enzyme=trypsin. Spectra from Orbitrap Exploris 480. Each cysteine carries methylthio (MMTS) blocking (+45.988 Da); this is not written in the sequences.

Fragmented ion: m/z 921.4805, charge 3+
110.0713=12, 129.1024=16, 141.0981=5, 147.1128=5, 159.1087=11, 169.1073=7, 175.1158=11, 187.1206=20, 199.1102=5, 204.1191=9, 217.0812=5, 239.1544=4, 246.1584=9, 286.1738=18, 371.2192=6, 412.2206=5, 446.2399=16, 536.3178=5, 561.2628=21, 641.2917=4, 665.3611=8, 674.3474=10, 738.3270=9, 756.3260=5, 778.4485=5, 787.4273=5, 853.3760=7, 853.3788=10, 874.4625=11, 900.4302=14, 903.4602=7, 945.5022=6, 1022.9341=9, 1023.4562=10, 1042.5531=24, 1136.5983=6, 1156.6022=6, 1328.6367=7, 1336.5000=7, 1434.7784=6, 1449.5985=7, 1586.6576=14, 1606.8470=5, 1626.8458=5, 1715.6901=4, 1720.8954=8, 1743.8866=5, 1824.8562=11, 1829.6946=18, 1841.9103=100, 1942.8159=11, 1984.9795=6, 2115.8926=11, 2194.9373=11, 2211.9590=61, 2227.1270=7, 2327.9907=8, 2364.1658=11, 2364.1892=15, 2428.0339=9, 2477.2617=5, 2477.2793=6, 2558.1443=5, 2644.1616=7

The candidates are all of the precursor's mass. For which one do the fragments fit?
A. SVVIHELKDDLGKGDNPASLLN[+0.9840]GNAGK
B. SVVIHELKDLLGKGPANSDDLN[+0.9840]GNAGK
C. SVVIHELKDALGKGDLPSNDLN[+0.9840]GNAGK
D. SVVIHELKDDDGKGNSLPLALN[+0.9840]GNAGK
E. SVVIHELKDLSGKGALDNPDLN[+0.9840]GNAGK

The answer is A.

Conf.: confident
Fragment annotation: {"imm H": 110.07, "y1-H2O": 129.10, "y1": 147.11, "b3": 286.17, "y5": 446.24, "b5": 536.32, "y6": 561.26, "b6": 665.36, "y7": 674.35, "b7": 778.45, "y8": 787.43, "y9": 874.46, "y10": 945.50, "y11": 1042.55, "b10": 1136.60, "y12": 1156.60, "y14": 1328.64, "b13": 1434.78, "b15": 1606.85, "y17": 1626.85, "b16": 1720.90, "y20": 1984.98, "y22": 2227.13, "y23": 2364.19, "y24": 2477.26}